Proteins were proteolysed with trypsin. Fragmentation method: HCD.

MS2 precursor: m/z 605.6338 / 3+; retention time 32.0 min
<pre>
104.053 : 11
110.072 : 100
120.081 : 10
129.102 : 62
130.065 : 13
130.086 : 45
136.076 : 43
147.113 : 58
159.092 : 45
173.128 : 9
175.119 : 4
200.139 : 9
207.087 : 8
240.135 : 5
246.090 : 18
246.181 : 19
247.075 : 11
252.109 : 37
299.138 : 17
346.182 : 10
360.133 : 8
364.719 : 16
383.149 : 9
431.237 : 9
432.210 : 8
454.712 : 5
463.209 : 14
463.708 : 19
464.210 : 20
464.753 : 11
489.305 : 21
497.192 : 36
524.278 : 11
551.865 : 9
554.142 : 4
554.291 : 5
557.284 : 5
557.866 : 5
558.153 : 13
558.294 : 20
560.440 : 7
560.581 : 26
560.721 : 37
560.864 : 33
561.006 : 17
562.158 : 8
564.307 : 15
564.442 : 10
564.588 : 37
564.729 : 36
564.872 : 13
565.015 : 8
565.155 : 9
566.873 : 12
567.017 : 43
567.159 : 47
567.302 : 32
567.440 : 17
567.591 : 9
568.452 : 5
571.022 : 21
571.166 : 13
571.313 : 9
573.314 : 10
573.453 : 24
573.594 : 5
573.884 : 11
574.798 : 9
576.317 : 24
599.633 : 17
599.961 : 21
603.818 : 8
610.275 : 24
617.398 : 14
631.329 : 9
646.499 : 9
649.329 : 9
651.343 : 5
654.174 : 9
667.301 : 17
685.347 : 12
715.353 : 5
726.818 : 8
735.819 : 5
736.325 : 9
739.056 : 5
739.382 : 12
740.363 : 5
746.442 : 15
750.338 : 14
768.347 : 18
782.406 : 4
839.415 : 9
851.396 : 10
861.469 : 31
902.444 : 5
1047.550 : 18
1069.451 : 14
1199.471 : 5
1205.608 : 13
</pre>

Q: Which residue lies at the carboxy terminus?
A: K, that is, lysine.

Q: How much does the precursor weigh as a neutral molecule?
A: The neutral mass is 1813.880 Da, from (m/z − 1.00728) × 3.

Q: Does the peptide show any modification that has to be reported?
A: No reportable modification.

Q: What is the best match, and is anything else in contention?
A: HNMNIGTWDEKGSVVK - 99%

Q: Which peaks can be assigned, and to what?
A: y1 147.11; y2 246.18; y3^2 173.13; y5 489.31; y6 617.40; y7 746.44; y8 861.47; y8^2 431.24; y9 1047.55; y9^2 524.28; y10^2 574.80; y11 1205.61; y15^2 839.42; b2 252.11; b3 383.15; b4 497.19; b5 610.28; b6 667.30; b7 768.35; b9 1069.45; b13^2 735.82; y1-H2O 129.10; y1-NH3 130.09; y7-H2O^2 364.72; y12-NH3^2 651.34; b7-H2O 750.34; b13-H2O^2 726.82; precursor-H2O^3 599.63; precursor-NH3^3 599.96; int(NM) 246.09; int(NMN) 360.13; imm M 104.05; imm H 110.07; imm W 159.09

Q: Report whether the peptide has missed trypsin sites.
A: 1 left uncut: after K11.

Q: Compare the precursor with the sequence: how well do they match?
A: The m/z calculates to 605.6333, so the error is +0.8 ppm.

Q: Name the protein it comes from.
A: YTH domain-containing family protein 3 (YTHDF3, Q7Z739), residues 272 to 287.

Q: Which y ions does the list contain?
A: y1, y2, y3, y5, y6, y7, y8, y9, y10, y11 and y15.